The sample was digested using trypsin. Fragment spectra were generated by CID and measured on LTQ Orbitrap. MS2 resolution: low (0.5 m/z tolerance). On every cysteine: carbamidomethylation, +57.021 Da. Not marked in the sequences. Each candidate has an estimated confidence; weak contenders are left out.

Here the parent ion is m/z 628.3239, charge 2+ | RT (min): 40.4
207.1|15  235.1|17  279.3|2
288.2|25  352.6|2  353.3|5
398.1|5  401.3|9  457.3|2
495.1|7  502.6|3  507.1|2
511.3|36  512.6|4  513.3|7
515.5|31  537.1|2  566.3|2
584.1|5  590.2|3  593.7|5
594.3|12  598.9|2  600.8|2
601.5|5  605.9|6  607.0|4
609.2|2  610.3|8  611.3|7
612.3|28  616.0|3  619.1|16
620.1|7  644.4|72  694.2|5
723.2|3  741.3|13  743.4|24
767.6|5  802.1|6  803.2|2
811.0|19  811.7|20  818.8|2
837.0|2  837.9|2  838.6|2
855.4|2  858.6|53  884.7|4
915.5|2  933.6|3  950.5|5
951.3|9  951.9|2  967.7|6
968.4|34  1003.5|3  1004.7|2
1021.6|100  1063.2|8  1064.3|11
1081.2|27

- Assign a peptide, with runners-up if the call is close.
  * SFYDVENIIR, firm, 99%

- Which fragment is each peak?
  207.1 [a(2)]; 235.1 [b(2)]; 288.2 [y(2)]; 398.1 [b(3)]; 401.3 [y(3)]; 511.3 [y(8)++]; 513.3 [b(4)]; 515.5 [y(4)]; 594.3 [b(5)-H2O]; 612.3 [b(5)]; 644.4 [y(5)]; 741.3 [b(6)]; 743.4 [y(6)]; 855.4 [b(7)]; 858.6 [y(7)]; 950.5 [b(8)-H2O]; 968.4 [b(8)]; 1003.5 [y(8)-H2O]; 1004.7 [y(8)-H2O M+1]; 1021.6 [y(8)]